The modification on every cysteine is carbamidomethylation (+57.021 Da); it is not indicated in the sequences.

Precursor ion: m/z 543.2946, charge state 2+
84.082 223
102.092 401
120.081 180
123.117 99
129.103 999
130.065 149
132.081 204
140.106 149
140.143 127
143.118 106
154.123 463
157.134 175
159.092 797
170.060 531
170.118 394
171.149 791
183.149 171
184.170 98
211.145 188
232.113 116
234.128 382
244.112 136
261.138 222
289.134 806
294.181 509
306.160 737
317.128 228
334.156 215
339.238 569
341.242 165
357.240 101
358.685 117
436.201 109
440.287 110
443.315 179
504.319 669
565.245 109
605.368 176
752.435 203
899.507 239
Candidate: WFFTPLKF (99%)
Molecular formula: C59H76N10O10; Monoisotopic mass: 1084.5746 Da; Error: +0.1 ppm; Bonds covered: 5 of 7; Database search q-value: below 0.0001; Organism: Verticillium dahliae; Observed mass: 1084.575 Da; Residues the ladder does not order: P5-L6, K7-F8
Annotated peaks: immonium K-NH3 at 84.08 | immonium F at 120.08 | immonium W at 159.09 | y2 at 294.18 | a2 at 306.16 | b2 at 334.16 | internal PLK at 339.24 | internal TPLK at 440.29 | y4 at 504.32 | y5 at 605.37 | y6 at 752.44 | y7 at 899.51

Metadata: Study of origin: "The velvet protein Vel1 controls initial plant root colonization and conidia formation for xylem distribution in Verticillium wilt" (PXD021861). Sample from Verticillium dahliae JR2. Sample details: strain: JR2; material: mycelium; medium: potato dextrose medium; time: 72 h growth; extract: GFP-Trap affinity pull-down. Protease used: trypsin. The experiment used Q Exactive HF as its mass spectrometer. Processing: isotope clusters collapsed and converted to charge 1; other peaks left as measured.